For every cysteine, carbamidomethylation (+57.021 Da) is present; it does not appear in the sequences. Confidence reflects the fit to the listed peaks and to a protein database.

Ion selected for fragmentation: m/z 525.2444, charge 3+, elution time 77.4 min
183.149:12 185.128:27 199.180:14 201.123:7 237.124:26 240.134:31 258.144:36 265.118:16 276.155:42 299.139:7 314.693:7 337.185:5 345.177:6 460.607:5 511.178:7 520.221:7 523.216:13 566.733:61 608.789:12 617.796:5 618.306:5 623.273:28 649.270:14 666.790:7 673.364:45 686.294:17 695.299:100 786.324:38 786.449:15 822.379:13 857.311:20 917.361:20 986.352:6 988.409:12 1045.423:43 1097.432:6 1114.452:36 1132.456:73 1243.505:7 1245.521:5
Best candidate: AIGSISGAMHEEDEK, 99%
PTMs: none
Molecular formula: C64H104N18O26S
Calculated mass: 1572.7090 Da
Precursor mass error: +1.5 ppm
Matched intensity: 69%
From protein: Exportin-1 (XPO1, O14980)
Protein positions: 500-514
Order taken from the database: A1-I2, E12-D13, E14-K15
Ion assignments:
* 695.299 = y13(2+)
* 1132.456 = y10
* 566.733 = y10(2+)
* 1045.423 = y9
* 276.155 = y2
* 786.324 = y6
* 1114.452 = y10-18
* 258.144 = y2-18
* 623.273 = y11(2+)
* 185.128 = b2
* 917.361 = y7
* 686.294 = y13-18(2+)
* 649.270 = y5
* 523.216 = y9(2+)
* 988.409 = y8
* 520.221 = y4
* 666.790 = y12(2+)
* 511.178 = internal HEED
* 201.123 = internal SI
* 345.177 = internal GSIS

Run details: Taxon: Homo sapiens. Conditions of this sample: material: cell lysate tryptic digest; method: 1D RP UHPLC-MS/MS, 600 min gradient. These are HCD spectra.